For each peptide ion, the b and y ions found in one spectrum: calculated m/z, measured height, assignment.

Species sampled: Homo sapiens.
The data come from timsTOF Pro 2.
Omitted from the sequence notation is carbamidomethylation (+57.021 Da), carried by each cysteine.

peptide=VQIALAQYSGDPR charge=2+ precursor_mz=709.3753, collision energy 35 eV
228.134	70	b2
412.255	75	b4
531.252	75	y5
694.315	100	y6
724.435	20	b7
822.374	54	y7
887.499	58	b8
893.411	49	y8
1006.495	10	y9
1077.532	22	y10
1190.616	52	y11

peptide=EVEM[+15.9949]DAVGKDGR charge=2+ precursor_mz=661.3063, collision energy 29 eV
532.284	100	y5
631.352	61	y6
691.260	64	b6
702.389	56	y7
790.329	47	b7
817.416	72	y8
1090.472	68	b10
1093.494	58	y10

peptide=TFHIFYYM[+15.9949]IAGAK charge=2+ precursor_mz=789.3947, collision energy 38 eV
275.171	96	y3
346.208	80	y4
386.182	100	b3
459.293	66	y5
499.266	57	b4
606.328	66	y6
646.335	63	b5
769.391	48	y7
809.398	57	b6
932.455	76	y8
972.461	49	b7
1079.523	63	y9
1119.497	24	b8
1192.607	45	y10

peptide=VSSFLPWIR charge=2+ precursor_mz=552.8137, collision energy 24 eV
474.282	38	y3
534.292	33	b5
571.335	84	y4
684.419	79	y5
831.488	40	y6
918.520	100	y7
930.508	14	b8
1005.552	58	y8

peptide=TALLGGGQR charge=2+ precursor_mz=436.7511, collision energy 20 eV
286.176	38	b3
360.199	47	y3
399.260	62	b4
417.220	86	y4
474.242	97	y5
587.326	100	y6
700.410	58	y7
771.447	34	y8

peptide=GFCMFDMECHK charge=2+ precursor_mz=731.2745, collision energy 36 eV
284.172	92	y2
365.128	68	b3
444.202	100	y3
496.168	99	b4
573.245	93	y4
704.285	78	y5
819.312	60	y6
1097.421	40	y8
1257.452	44	y9

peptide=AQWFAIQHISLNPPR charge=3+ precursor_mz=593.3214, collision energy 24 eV
386.182	44	b3
587.838	56	y10^2
596.352	24	y5
604.288	40	b5
623.357	59	y11^2
683.383	43	y6
696.891	73	y12^2
789.931	100	y13^2
796.468	20	y7
845.430	50	b7
933.526	18	y8

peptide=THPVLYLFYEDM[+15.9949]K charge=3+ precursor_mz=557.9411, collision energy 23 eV
239.114	53	b2
294.148	40	y2
351.144	42	y5^2
356.195	44	b6^2
409.175	26	y3
412.737	38	b7^2
424.678	35	y6^2
435.235	34	b4
481.220	41	y7^2
486.271	47	b8^2
538.218	48	y4
548.319	42	b5
632.324	30	b10^2
701.281	81	y5
711.382	90	b6
717.355	57	y11^2
824.466	100	b7
848.349	89	y6
961.434	13	y7
971.535	24	b8
1124.497	39	y8

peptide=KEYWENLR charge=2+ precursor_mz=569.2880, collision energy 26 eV
402.246	49	y3
421.208	51	b3
531.289	32	y4
607.287	60	b4
717.368	100	y5
850.373	64	b6
880.431	90	y6
963.457	48	b7
1009.474	60	y7

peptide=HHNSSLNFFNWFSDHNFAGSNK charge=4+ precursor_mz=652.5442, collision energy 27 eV
275.125	25	b2
389.168	23	b3
395.683	64	b7^2
405.209	14	y4
469.217	26	b8^2
476.200	15	b4
476.246	15	y5
495.225	18	y9^2
538.741	18	y10^2
542.752	19	b9^2
563.232	45	b5
599.773	20	b10^2
612.276	100	y11^2
623.315	21	y6
676.316	34	b6
705.315	35	y12^2
737.358	17	y7
762.337	37	y13^2
766.347	22	b12^2
790.359	81	b7
835.871	65	y14^2
867.376	17	b14^2
874.417	14	y8
909.405	23	y15^2
937.427	8	b8
966.427	19	y16^2
989.444	17	y9
1022.969	18	y17^2
1076.476	20	y10
1084.496	15	b9
1198.539	18	b10
1223.544	18	y11
1409.623	17	y12

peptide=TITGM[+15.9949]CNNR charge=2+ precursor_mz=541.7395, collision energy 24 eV
215.139	45	b2
316.187	26	b3
403.205	20	y3
520.244	19	b5
563.235	25	y4
710.271	36	y5
767.292	77	y6
868.340	100	y7

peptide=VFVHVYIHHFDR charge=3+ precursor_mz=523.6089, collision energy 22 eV
356.170	24	y5^2
437.214	17	y3
483.271	20	b4
494.243	30	y7^2
498.277	19	b8^2
543.778	30	y8^2
574.273	2	y4
582.340	20	b5
612.307	100	y9^2
661.841	30	y10^2
697.854	7	b11^2
711.332	16	y5
735.375	27	y11^2
745.403	24	b6
824.416	16	y6
858.487	24	b7
987.480	26	y7
995.546	13	b8
1086.548	14	y8